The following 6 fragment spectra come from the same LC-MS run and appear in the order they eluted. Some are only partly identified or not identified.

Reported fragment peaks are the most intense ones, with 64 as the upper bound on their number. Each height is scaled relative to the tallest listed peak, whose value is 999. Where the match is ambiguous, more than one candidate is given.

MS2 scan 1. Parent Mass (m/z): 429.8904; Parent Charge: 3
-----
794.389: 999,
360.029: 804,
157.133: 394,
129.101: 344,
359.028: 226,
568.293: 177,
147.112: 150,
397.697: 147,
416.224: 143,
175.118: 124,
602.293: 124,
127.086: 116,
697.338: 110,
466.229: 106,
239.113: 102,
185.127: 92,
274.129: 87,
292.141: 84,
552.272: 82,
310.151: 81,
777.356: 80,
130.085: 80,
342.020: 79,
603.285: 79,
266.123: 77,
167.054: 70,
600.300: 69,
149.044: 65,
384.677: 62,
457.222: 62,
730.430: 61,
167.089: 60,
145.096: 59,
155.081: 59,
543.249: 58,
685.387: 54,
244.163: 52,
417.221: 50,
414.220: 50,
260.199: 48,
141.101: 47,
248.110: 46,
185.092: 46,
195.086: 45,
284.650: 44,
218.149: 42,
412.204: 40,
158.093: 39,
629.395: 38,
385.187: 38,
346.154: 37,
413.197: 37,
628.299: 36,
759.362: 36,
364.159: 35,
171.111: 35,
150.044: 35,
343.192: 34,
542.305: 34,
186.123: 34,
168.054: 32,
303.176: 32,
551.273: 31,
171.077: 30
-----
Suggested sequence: ALATHPEHQQR
Probability: 0.99
Mass error: +1.1 ppm
Bonds covered: 7 of 10
Observed mass: 1286.649 Da
Order taken from the database: A1-L2, A3-T4, H8-Q9
Labelled peaks:
-----
794.389: 999 y(6)+,
360.029: 804 ?,
157.133: 394 a(2)+,
129.101: 344 ?,
359.028: 226 ?,
568.293: 177 y(4)+,
147.112: 150 ?,
397.697: 147 y(6)++,
416.224: 143 ?,
175.118: 124 y(1)+,
602.293: 124 ?,
127.086: 116 ?,
697.338: 110 y(5)+,
466.229: 106 y(7)++,
239.113: 102 ?,
185.127: 92 b(2)+,
274.129: 87 ?,
292.141: 84 int. ATH-H2O,
552.272: 82 y(9)++,
310.151: 81 int. ATH,
777.356: 80 y(6)-NH3+,
130.085: 80 ?,
342.020: 79 ?,
603.285: 79 ?,
266.123: 77 ?,
167.054: 70 ?,
600.300: 69 y(10)-NH3++,
149.044: 65 ?,
384.677: 62 ?,
457.222: 62 y(7)-H2O++,
730.430: 61 ?,
167.089: 60 ?,
145.096: 59 ?,
155.081: 59 ?,
543.249: 58 ?,
685.387: 54 ?,
244.163: 52 ?,
417.221: 50 ?,
414.220: 50 ?,
260.199: 48 ?,
141.101: 47 ?,
248.110: 46 ?,
185.092: 46 ?,
195.086: 45 ?,
284.650: 44 y(4)++,
218.149: 42 ?,
412.204: 40 ?,
158.093: 39 y(1)-NH3+,
629.395: 38 ?,
385.187: 38 ?,
346.154: 37 ?,
413.197: 37 ?,
628.299: 36 ?,
759.362: 36 ?,
364.159: 35 int. HPE,
171.111: 35 ?,
150.044: 35 ?,
343.192: 34 ?,
542.305: 34 ?,
186.123: 34 ?,
168.054: 32 ?,
303.176: 32 y(2)+,
551.273: 31 y(4)-NH3+,
171.077: 30 ?
-----

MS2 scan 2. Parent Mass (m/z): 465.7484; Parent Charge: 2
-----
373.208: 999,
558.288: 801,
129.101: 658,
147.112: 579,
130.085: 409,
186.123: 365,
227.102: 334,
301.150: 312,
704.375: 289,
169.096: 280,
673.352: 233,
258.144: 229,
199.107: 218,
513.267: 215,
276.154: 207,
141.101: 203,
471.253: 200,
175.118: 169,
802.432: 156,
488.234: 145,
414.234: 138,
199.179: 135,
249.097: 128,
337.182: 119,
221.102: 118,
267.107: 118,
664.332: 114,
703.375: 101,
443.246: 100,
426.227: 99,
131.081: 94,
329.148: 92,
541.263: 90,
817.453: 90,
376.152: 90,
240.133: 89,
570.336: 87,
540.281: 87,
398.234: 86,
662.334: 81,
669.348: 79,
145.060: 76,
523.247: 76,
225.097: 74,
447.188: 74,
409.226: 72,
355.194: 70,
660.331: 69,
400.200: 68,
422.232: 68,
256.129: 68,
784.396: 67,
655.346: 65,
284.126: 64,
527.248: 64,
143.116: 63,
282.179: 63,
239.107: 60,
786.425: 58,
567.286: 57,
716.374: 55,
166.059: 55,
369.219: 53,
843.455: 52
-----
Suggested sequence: SGLK[Carbamidomethyl]DPEK
Probability: 0.75
Observed mass: 929.482 Da
Labelled peaks:
-----
373.208: 999 y(3)+,
558.288: 801 b(5)+,
129.101: 658 y(1)-H2O+,
147.112: 579 y(1)+,
130.085: 409 y(1)-NH3+,
186.123: 365 ?,
227.102: 334 int. PE,
301.150: 312 int. K[Carbamidomethyl]D,
704.375: 289 ?,
169.096: 280 ?,
673.352: 233 y(5)+,
258.144: 229 b(3)+,
199.107: 218 int. PE-CO,
513.267: 215 ?,
276.154: 207 y(2)+,
141.101: 203 ?,
471.253: 200 int. GLK[Carbamidomethyl]D,
175.118: 169 ?,
802.432: 156 ?,
488.234: 145 y(4)+,
414.234: 138 int. LK[Carbamidomethyl]D,
199.179: 135 ?,
249.097: 128 ?,
337.182: 119 y(5)++,
221.102: 118 ?,
267.107: 118 ?,
664.332: 114 ?,
703.375: 101 ?,
443.246: 100 ?,
426.227: 99 b(4)-NH3+,
131.081: 94 ?,
329.148: 92 ?,
541.263: 90 b(5)-NH3+,
817.453: 90 ?,
376.152: 90 ?,
240.133: 89 b(3)-H2O+,
570.336: 87 ?,
540.281: 87 b(5)-H2O+,
398.234: 86 ?,
662.334: 81 ?,
669.348: 79 ?,
145.060: 76 b(2)+,
523.247: 76 ?,
225.097: 74 ?,
447.188: 74 ?,
409.226: 72 ?,
355.194: 70 y(3)-H2O+,
660.331: 69 ?,
400.200: 68 ?,
422.232: 68 y(7)++,
256.129: 68 ?,
784.396: 67 b(7)+,
655.346: 65 b(6)+,
284.126: 64 ?,
527.248: 64 int. K[Carbamidomethyl]DPE,
143.116: 63 ?,
282.179: 63 ?,
239.107: 60 ?,
786.425: 58 y(6)+,
567.286: 57 ?,
716.374: 55 ?,
166.059: 55 ?,
369.219: 53 ?,
843.455: 52 y(7)+
-----

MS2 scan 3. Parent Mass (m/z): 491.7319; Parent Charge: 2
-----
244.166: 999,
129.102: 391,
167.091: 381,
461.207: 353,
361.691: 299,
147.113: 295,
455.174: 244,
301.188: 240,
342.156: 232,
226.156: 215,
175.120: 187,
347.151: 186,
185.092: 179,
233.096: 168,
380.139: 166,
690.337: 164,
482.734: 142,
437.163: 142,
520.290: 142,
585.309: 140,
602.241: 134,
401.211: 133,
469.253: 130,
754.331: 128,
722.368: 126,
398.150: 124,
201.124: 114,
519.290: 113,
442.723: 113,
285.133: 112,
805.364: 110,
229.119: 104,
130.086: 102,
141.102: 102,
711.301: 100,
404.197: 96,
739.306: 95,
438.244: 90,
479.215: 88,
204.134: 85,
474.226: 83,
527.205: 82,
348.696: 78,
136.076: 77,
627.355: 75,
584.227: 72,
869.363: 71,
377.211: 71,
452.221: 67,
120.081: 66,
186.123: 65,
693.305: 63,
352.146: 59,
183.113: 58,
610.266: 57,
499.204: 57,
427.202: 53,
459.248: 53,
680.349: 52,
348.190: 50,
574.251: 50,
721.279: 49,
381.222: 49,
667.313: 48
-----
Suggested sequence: EMHFH[Carbamidomethyl]PK
Probability: 0.65
Observed mass: 981.449 Da
Labelled peaks:
-----
244.166: 999 y(2)+,
129.102: 391 y(1)-H2O+,
167.091: 381 ?,
461.207: 353 ?,
361.691: 299 y(5)++,
147.113: 295 y(1)+,
455.174: 244 ?,
301.188: 240 ?,
342.156: 232 ?,
226.156: 215 y(2)-H2O+,
175.120: 187 ?,
347.151: 186 ?,
185.092: 179 ?,
233.096: 168 a(2)+,
380.139: 166 b(3)-H2O+,
690.337: 164 ?,
482.734: 142 precursor-H2O++,
437.163: 142 ?,
520.290: 142 ?,
585.309: 140 y(4)+,
602.241: 134 ?,
401.211: 133 ?,
469.253: 130 ?,
754.331: 128 ?,
722.368: 126 y(5)+,
398.150: 124 b(3)+,
201.124: 114 ?,
519.290: 113 ?,
442.723: 113 ?,
285.133: 112 ?,
805.364: 110 ?,
229.119: 104 ?,
130.086: 102 y(1)-NH3+,
141.102: 102 ?,
711.301: 100 a(5)+,
404.197: 96 ?,
739.306: 95 b(5)+,
438.244: 90 y(3)+,
479.215: 88 int. HFH[Carbamidomethyl],
204.134: 85 ?,
474.226: 83 ?,
527.205: 82 b(4)-H2O+,
348.696: 78 ?,
136.076: 77 ?,
627.355: 75 ?,
584.227: 72 ?,
869.363: 71 ?,
377.211: 71 ?,
452.221: 67 ?,
120.081: 66 Imm-F,
186.123: 65 ?,
693.305: 63 ?,
352.146: 59 ?,
183.113: 58 ?,
610.266: 57 ?,
499.204: 57 ?,
427.202: 53 y(6)++,
459.248: 53 ?,
680.349: 52 ?,
348.190: 50 ?,
574.251: 50 ?,
721.279: 49 b(5)-H2O+,
381.222: 49 ?,
667.313: 48 ?
-----

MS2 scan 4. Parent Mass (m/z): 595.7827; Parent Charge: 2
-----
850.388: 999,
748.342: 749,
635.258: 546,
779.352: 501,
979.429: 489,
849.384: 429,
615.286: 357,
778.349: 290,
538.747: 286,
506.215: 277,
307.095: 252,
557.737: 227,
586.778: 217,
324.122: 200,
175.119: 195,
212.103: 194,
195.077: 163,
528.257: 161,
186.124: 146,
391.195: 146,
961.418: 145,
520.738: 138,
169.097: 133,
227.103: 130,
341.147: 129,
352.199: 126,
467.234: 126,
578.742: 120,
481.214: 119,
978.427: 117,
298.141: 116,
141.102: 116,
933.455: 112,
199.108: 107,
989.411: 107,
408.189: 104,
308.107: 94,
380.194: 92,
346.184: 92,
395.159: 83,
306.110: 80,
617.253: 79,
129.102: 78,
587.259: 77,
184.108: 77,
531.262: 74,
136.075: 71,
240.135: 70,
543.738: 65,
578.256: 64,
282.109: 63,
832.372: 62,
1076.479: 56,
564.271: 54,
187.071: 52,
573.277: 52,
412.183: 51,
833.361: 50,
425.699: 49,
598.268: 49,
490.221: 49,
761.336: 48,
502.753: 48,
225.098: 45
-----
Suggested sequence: EGAK[Carbamidomethyl]LEC[Carbamidomethyl]GGGR
Probability: 0.75
Observed mass: 1189.551 Da
Labelled peaks:
-----
850.388: 999 ?,
748.342: 749 y(7)+,
635.258: 546 y(6)+,
779.352: 501 ?,
979.429: 489 ?,
849.384: 429 ?,
615.286: 357 ?,
778.349: 290 ?,
538.747: 286 ?,
506.215: 277 y(5)+,
307.095: 252 ?,
557.737: 227 ?,
586.778: 217 precursor-H2O++,
324.122: 200 ?,
175.119: 195 y(1)+,
212.103: 194 ?,
195.077: 163 ?,
528.257: 161 ?,
186.124: 146 ?,
391.195: 146 ?,
961.418: 145 ?,
520.738: 138 ?,
169.097: 133 ?,
227.103: 130 ?,
341.147: 129 ?,
352.199: 126 ?,
467.234: 126 y(8)++,
578.742: 120 ?,
481.214: 119 ?,
978.427: 117 ?,
298.141: 116 ?,
141.102: 116 ?,
933.455: 112 y(8)+,
199.108: 107 ?,
989.411: 107 ?,
408.189: 104 ?,
308.107: 94 ?,
380.194: 92 ?,
346.184: 92 y(4)+,
395.159: 83 ?,
306.110: 80 ?,
617.253: 79 y(6)-H2O+,
129.102: 78 ?,
587.259: 77 ?,
184.108: 77 ?,
531.262: 74 y(10)++,
136.075: 71 ?,
240.135: 70 ?,
543.738: 65 ?,
578.256: 64 ?,
282.109: 63 ?,
832.372: 62 ?,
1076.479: 56 ?,
564.271: 54 ?,
187.071: 52 b(2)+,
573.277: 52 ?,
412.183: 51 ?,
833.361: 50 ?,
425.699: 49 ?,
598.268: 49 ?,
490.221: 49 ?,
761.336: 48 ?,
502.753: 48 y(9)++,
225.098: 45 ?
-----

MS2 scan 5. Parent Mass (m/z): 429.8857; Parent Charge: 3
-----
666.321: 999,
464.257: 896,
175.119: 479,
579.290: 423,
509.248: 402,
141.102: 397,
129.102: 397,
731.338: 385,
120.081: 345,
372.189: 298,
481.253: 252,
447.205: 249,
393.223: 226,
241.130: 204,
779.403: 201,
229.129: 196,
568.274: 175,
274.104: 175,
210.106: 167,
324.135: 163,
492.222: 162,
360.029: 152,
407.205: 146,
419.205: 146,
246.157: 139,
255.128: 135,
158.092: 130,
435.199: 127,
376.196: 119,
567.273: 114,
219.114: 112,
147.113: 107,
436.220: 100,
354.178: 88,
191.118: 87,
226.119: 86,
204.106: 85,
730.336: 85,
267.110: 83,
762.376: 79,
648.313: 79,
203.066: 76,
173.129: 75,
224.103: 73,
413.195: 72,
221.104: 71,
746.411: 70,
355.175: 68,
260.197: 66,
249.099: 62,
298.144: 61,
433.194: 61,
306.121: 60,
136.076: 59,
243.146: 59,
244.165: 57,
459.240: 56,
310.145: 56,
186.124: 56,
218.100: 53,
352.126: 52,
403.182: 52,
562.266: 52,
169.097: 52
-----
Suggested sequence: [Carbamidomethyl]-KGEHLSDAFAR
Probability: 0.60
Not ruled out: K[Carbamidomethyl]GEHLSDAFAR, 0.15
Positional isomers that this scan does not fully resolve.
Observed mass: 1286.635 Da
Labelled peaks (best match):
-----
666.321: 999 y(6)+,
464.257: 896 y(4)+,
175.119: 479 y(1)+,
579.290: 423 y(5)+,
509.248: 402 b(4)+,
141.102: 397 ?,
129.102: 397 ?,
731.338: 385 ?,
120.081: 345 Imm-F,
372.189: 298 b(3)+,
481.253: 252 a(4)+,
447.205: 249 ?,
393.223: 226 y(3)+,
241.130: 204 ?,
779.403: 201 y(7)+,
229.129: 196 y(2)-NH3+,
568.274: 175 ?,
274.104: 175 int. SDA,
210.106: 167 ?,
324.135: 163 ?,
492.222: 162 b(4)-NH3+,
360.029: 152 ?,
407.205: 146 ?,
419.205: 146 ?,
246.157: 139 y(2)+,
255.128: 135 b(4)++,
158.092: 130 y(1)-NH3+,
435.199: 127 ?,
376.196: 119 y(3)-NH3+,
567.273: 114 ?,
219.114: 112 int. AF,
147.113: 107 ?,
436.220: 100 ?,
354.178: 88 b(3)-H2O+,
191.118: 87 int. AF-CO,
226.119: 86 b(2)-NH3+,
204.106: 85 ?,
730.336: 85 ?,
267.110: 83 int. EH,
762.376: 79 y(7)-NH3+,
648.313: 79 y(6)-H2O+,
203.066: 76 int. SD,
173.129: 75 ?,
224.103: 73 ?,
413.195: 72 ?,
221.104: 71 ?,
746.411: 70 ?,
355.175: 68 ?,
260.197: 66 ?,
249.099: 62 int. EH-H2O,
298.144: 61 ?,
433.194: 61 ?,
306.121: 60 ?,
136.076: 59 ?,
243.146: 59 b(2)+,
244.165: 57 ?,
459.240: 56 ?,
310.145: 56 ?,
186.124: 56 b(1)+,
218.100: 53 ?,
352.126: 52 ?,
403.182: 52 ?,
562.266: 52 y(5)-NH3+,
169.097: 52 ?
-----

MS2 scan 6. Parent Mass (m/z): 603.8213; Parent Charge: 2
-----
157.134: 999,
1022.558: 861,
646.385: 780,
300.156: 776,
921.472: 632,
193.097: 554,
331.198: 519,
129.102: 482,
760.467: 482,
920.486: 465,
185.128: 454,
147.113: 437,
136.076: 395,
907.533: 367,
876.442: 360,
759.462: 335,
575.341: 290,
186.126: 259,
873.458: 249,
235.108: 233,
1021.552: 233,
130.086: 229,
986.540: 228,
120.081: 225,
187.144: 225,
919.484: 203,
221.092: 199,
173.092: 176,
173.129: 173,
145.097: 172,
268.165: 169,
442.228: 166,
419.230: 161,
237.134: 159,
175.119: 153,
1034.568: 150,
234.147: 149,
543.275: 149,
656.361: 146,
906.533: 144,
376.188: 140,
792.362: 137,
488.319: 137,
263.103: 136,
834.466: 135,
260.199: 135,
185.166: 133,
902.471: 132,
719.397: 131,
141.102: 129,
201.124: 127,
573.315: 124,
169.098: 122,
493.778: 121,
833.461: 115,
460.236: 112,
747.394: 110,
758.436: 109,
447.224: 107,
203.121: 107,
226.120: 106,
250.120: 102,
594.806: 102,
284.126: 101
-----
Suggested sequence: GYLDK[Carbamidomethyl]LEPSK
Probability: 0.75
Observed mass: 1205.628 Da
Labelled peaks:
-----
157.134: 999 ?,
1022.558: 861 ?,
646.385: 780 ?,
300.156: 776 ?,
921.472: 632 ?,
193.097: 554 a(2)+,
331.198: 519 y(3)+,
129.102: 482 y(1)-H2O+,
760.467: 482 ?,
920.486: 465 ?,
185.128: 454 ?,
147.113: 437 y(1)+,
136.076: 395 Imm-Y,
907.533: 367 ?,
876.442: 360 b(7)+,
759.462: 335 ?,
575.341: 290 ?,
186.126: 259 ?,
873.458: 249 y(7)+,
235.108: 233 ?,
1021.552: 233 ?,
130.086: 229 y(1)-NH3+,
986.540: 228 y(8)+,
120.081: 225 ?,
187.144: 225 ?,
919.484: 203 ?,
221.092: 199 b(2)+,
173.092: 176 ?,
173.129: 173 ?,
145.097: 172 ?,
268.165: 169 ?,
442.228: 166 y(4)-H2O+,
419.230: 161 ?,
237.134: 159 ?,
175.119: 153 ?,
1034.568: 150 ?,
234.147: 149 y(2)+,
543.275: 149 int. DK[Carbamidomethyl]LE,
656.361: 146 ?,
906.533: 144 ?,
376.188: 140 ?,
792.362: 137 ?,
488.319: 137 ?,
263.103: 136 ?,
834.466: 135 ?,
260.199: 135 ?,
185.166: 133 ?,
902.471: 132 ?,
719.397: 131 ?,
141.102: 129 ?,
201.124: 127 ?,
573.315: 124 y(5)+,
169.098: 122 ?,
493.778: 121 y(8)++,
833.461: 115 ?,
460.236: 112 y(4)+,
747.394: 110 b(6)+,
758.436: 109 y(6)+,
447.224: 107 ?,
203.121: 107 ?,
226.120: 106 ?,
250.120: 102 ?,
594.806: 102 precursor-H2O++,
284.126: 101 ?
-----

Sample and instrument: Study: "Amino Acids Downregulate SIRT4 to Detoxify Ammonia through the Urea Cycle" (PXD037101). Sample origin: Mus musculus. The sample: material: liver; extract: carbamyl-lysine peptide immunoenrichment. The proteins were cleaved with trypsin. Fragmentation: HCD; instrument: Orbitrap Fusion Lumos.